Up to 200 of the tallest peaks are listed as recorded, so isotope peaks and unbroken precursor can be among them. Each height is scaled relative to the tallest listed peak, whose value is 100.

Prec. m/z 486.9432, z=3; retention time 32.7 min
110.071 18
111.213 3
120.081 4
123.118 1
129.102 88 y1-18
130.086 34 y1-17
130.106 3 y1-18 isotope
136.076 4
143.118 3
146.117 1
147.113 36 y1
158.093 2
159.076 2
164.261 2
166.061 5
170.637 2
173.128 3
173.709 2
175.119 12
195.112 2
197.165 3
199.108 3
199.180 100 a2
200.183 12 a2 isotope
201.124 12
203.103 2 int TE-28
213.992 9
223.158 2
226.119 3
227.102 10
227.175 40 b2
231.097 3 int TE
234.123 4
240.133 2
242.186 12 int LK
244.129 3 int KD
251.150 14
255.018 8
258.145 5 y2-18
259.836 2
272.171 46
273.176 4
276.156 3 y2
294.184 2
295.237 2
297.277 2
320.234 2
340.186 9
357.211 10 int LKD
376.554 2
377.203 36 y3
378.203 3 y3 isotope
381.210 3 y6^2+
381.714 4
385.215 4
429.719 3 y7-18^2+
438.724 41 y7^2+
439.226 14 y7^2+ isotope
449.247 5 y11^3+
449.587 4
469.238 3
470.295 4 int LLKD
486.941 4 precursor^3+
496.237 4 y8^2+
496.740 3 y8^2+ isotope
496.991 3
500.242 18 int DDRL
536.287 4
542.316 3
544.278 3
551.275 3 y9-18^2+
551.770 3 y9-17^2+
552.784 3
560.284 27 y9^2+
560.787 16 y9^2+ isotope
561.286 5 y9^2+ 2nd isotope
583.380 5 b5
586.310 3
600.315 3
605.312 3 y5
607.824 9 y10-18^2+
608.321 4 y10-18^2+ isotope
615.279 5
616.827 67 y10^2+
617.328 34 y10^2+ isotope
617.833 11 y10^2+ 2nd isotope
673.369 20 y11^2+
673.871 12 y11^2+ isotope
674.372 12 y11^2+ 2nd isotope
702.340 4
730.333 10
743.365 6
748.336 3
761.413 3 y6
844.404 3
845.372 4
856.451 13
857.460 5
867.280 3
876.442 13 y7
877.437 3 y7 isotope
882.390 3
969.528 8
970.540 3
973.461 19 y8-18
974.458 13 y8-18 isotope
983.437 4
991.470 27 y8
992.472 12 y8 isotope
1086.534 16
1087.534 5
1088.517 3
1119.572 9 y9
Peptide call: ILLKDDRLDTEK - secure
Mods: none
Elemental formula: C63H111N17O22
Mass error: -0.8 ppm
From protein: TBC1 domain family member 7 (TBC1D7, Q9P0N9)
Observed mass: 1457.808 Da
Residues the ladder does not order: L8-D9

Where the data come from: The sample analysed here came from Homo sapiens. Acquired with HCD fragmentation.